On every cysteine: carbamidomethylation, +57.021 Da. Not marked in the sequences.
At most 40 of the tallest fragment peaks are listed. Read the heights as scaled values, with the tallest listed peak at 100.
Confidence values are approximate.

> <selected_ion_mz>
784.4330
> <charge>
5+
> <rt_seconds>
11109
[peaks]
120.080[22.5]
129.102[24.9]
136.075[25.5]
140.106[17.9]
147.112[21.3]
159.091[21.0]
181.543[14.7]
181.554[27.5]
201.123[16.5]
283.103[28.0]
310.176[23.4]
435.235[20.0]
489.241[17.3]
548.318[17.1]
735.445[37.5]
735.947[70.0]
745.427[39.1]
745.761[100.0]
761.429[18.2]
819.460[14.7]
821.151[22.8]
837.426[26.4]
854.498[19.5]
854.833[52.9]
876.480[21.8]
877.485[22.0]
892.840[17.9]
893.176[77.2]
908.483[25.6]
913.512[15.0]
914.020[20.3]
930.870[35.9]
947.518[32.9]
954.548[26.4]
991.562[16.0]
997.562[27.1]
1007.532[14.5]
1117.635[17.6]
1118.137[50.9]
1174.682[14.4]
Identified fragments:
mz,ion
147.112,y(1)
310.176,y(2)
735.947,y(12)++
1118.137,y(19)++
745.761,y(19)+++
1174.682,y(20)++
821.151,y(21)+++
854.833,y(22)+++
893.176,y(23)+++
930.870,y(24)+++
954.548,y(25)+++
997.562,y(26)+++
129.102,y(1)-H2O
283.103,b(3)-H2O
201.123,internal SL
136.075,Imm-Y
Match: EGNASGVSLLEALDTILPPTRPTDKPLRLPLQ[+0.9840]DVYK
Confidence in the match: 40%
Not ruled out: EGNASGVSLLEALDTILPPTRPTDKPLRLPLQDVYK isolated at M+1 (35%)
A deamidated peptide is hard to tell from a heavier isotope of the unmodified one.
Precursor neutral mass: 3917.129 Da

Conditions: Species in the dataset: Escherichia coli and Homo sapiens. The sample: strain: A549; material: cells; treatment: no fixation; dose: 1 mM labeling reagent; time: 30 min labeling; medium: Ham's F-12K with 10% FBS. Digestion protease: trypsin. These are HCD spectra acquired on Orbitrap Eclipse.